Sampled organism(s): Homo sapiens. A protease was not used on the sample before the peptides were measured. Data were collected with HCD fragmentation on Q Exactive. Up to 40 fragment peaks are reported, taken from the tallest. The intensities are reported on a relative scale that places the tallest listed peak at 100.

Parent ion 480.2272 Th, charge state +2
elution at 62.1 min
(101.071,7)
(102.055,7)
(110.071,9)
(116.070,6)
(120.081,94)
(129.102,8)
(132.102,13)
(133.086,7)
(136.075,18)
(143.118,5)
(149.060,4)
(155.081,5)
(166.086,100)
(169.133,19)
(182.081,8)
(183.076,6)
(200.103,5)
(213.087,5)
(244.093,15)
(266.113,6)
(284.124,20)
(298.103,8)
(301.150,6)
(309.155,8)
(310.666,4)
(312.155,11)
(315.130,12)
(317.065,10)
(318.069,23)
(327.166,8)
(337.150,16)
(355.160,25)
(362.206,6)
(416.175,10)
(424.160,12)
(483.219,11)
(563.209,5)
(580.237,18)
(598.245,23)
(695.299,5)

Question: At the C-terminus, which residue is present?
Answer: That is phenylalanine (F).

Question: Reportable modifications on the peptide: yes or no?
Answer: Yes, the peptide carries cyclisation to pyroglutamate on the N-terminus.

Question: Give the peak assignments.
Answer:
  166.086 y1 +F
  362.206 y3 +PV
  183.076 b2 +(-17.03)-QA
  284.124 b3 +T
  355.160 b4 +A
  483.219 b5 +Q
  598.245 b6 +D
  695.299 b7 +P
  266.113 b3-H2O
  337.150 b4-H2O
  580.237 b6-H2O
  155.081 a2
  327.166 a4
  200.103 internal-AQ
  213.087 internal-DP
  244.093 internal-QD
  301.150 internal-TAQ
  312.155 internal-DPV
  315.130 internal-AQD
  416.175 internal-TAQD
  101.071 Imm-Q
  120.081 Imm-F

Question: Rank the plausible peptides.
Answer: (-17.03)-QATAQDPVF (99%)

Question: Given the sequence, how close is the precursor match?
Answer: +0.2 ppm, based on a calculated m/z of 480.2271.

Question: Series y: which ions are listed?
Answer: y1 and y3.

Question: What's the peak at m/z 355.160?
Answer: m/z 355.160 is labelled b4, which refers to the first 4 residues (QATA), charge 1+.

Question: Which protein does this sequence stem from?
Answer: Transformation/transcription domain-associated protein (TRRAP, Q9Y4A5), residues 3405 to 3413.